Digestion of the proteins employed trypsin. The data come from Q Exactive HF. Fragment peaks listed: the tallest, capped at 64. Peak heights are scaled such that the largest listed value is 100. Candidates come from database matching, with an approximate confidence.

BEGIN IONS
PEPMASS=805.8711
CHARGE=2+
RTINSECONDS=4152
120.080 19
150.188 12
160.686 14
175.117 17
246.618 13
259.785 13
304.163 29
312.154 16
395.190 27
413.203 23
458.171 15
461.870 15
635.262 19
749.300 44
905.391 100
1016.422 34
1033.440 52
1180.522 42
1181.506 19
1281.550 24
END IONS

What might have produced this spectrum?
ESLTFQGVNSEDER
How sure: very high

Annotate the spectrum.
120.080 → imm(F)
175.117 → y1+
304.163 → y2+
312.154 → b3-H2O+
413.203 → b4-H2O+
635.262 → y5+
749.300 → y6+
905.391 → y8+
1016.422 → y9-NH3+
1033.440 → y9+
1180.522 → y10+
1281.550 → y11+